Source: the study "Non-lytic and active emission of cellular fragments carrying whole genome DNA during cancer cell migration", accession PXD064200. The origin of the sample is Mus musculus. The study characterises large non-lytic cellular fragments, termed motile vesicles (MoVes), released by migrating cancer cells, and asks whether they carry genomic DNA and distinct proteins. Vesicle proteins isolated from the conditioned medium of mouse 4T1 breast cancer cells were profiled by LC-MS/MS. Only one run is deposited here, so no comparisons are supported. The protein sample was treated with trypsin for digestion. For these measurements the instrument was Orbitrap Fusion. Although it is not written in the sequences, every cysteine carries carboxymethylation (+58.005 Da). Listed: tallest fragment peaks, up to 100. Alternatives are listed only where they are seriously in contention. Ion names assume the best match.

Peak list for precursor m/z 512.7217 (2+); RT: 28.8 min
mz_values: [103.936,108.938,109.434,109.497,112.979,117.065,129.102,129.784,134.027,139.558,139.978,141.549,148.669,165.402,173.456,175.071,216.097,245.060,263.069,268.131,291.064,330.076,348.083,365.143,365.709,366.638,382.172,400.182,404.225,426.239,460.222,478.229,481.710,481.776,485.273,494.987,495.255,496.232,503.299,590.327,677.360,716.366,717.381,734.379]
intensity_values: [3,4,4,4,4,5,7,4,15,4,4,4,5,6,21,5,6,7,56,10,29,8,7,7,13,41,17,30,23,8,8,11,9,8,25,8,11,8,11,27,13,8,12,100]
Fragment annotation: 134.027 a1 | 175.071 internal SS | 263.069 a2 | 291.064 b2 | 330.076 b3-H2O | 348.083 b3 | 404.225 y3 | 503.299 y4 | 590.327 y5 | 677.360 y6 | 716.366 y7-H2O | 734.379 y7
Putative peptide: CEGSSVQTR
Confidence in the match: very high
Modified residues: only the fixed ones | Molecular formula: C38H65N13O18S | Precursor error: -0.3 ppm | Taxon: Mus musculus